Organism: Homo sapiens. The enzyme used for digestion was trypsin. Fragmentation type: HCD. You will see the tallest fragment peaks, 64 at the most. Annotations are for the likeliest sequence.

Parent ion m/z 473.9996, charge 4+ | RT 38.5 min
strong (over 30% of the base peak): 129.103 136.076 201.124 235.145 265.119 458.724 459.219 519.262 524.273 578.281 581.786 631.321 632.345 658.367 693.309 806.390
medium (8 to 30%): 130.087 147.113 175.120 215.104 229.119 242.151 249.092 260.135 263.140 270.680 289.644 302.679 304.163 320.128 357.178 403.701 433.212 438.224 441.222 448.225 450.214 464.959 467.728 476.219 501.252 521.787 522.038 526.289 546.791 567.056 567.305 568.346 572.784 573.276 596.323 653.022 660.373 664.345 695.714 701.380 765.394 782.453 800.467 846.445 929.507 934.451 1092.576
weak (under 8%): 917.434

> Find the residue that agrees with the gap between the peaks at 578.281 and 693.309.
The residue mass of aspartate (D) is 115.027, which matches the gap of 115.028.

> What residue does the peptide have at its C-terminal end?
R, that is, arginine.

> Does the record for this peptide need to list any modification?
Affirmative: oxidation on M4.

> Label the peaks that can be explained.
175.120 is y(1) +R, 304.163 is y(2) +E, 441.222 is y(3) +H, 578.281 is y(4) +H, 289.644 is y(4)++, 693.309 is y(5) +D, 806.390 is y(6) +L, 403.701 is y(6)++, 934.451 is y(7) +Q, 467.728 is y(7)++, 524.273 is y(8)++ +I, 581.786 is y(9)++ +D, 631.321 is y(10)++ +V, 448.225 is b(4), 519.262 is b(5) +A, 260.135 is b(5)++, 632.345 is b(6) +L, 846.445 is b(8) +VD, 917.434 is y(7)-NH3, 458.724 is y(7)-H2O++, 459.219 is y(7)-NH3++, 572.784 is y(9)-H2O++, 573.276 is y(9)-NH3++, 501.252 is b(5)-H2O, 568.346 is b(6)-CH4SO, 201.124 is internal DI-CO, 215.104 is internal VD, 229.119 is internal DI, 242.151 is internal IQ, 249.092 is internal TM(ox), 320.128 is internal TM(ox)A, 357.178 is internal DIQ, 433.212 is internal TM(ox)AL

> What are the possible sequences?
AKTM(ox)ALVDIQLDHHER
How sure: 0.98

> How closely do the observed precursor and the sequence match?
m/z calculated: 473.9966. Resulting error: +6.3 ppm.

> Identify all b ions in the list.
b4, b5, b6 and b8.

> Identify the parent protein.
Platelet-derived growth factor D (PDGFD, Q9GZP0), residues 344 to 359.